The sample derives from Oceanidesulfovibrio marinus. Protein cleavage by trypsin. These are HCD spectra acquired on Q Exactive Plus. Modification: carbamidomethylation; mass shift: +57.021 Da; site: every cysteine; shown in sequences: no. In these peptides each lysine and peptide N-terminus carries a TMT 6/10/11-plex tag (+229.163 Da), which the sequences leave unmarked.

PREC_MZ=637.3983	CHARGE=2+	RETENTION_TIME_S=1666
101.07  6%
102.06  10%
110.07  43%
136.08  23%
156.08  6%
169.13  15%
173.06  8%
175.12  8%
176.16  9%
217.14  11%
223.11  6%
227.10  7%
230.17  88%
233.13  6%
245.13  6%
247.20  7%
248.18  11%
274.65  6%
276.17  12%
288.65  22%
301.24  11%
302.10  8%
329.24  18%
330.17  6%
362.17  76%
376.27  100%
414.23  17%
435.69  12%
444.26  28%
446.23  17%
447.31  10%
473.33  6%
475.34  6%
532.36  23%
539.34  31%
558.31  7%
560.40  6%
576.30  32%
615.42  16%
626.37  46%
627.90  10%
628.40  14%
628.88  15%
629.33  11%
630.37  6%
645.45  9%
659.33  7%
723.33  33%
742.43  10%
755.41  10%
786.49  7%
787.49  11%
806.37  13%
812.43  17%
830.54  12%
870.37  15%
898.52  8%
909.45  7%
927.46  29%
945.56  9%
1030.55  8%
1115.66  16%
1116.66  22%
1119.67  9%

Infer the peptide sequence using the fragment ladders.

Precursor (2+) at m/z 637.3983: neutral mass 1272.782 Da.

The y series goes from the C-terminus, and its starting value is water plus a proton (19.018):
y1 376.27: +357.25 = K(+229.16)
y2 475.34: +99.07 = V
y3 532.36: +57.02 = G
y4 645.45: +113.09 = L/I
y? 945.56: +300.11 = maybe H + Y, or N + W; order not shown
From the final y ion to the whole peptide (MH+): 328.23 = V with the terminal +229.16

Series: b; read from: N-terminus; start: a proton (1.007):
b1 329.24: +328.23 = V with the terminal +229.16
b2 444.26: +115.02 = D
b3 558.31: +114.05 = N
b5 742.43: +184.12 = maybe A + L/I; order not shown
b? 898.52: +156.09 = maybe R, or G + V; order not shown
From the last b ion to the whole peptide (MH+ - H2O): 357.26 = K(+229.16)

Across the two ladders, b 558.31 to the complement of y 645.45: 71.04 = A

Match = VDNAIGVK, mass (calc.) = 1272.781 Da. These steps cannot tell L from I.

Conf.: near certain
Assigned peaks: 376.27 is y_1, 475.34 is y_2, 532.36 is y_3, 645.45 is y_4, 945.56 is y_7, 329.24 is b_1, 444.26 is b_2, 558.31 is b_3, 742.43 is b_5, 898.52 is b_7, 301.24 is a_1, 628.40 is precursor-H2O++, 628.88 is precursor-NH3++, 230.17 is whole tag